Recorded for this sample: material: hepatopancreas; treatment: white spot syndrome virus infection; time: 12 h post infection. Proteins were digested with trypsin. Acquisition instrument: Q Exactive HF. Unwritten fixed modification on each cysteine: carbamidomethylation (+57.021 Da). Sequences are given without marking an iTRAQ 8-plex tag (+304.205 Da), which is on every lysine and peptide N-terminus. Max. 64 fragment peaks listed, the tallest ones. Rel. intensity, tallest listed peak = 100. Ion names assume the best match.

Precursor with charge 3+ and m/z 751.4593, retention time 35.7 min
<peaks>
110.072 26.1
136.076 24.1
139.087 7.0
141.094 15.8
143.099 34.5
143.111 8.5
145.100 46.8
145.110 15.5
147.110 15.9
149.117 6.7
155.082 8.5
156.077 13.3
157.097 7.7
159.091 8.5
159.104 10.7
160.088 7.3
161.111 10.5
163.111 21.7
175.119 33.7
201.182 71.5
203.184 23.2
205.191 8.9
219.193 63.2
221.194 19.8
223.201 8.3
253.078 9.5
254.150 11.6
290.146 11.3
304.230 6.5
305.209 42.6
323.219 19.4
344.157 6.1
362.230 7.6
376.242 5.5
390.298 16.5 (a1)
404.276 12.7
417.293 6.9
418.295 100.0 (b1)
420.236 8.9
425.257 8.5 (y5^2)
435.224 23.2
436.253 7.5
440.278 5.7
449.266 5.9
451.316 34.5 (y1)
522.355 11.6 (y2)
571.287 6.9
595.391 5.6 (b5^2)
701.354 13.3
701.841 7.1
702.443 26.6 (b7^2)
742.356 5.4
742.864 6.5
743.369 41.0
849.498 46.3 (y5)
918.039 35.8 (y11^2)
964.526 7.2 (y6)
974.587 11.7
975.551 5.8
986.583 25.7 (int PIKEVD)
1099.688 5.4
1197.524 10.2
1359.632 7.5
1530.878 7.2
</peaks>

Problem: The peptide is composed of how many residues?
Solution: Its length is 12 residues.

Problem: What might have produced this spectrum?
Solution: IPIKEVDPTEAK
Assignment confidence: confident

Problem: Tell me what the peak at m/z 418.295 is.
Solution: The ion b1 gives the peak at m/z 418.295; it corresponds to the first residue (I), charge 1+.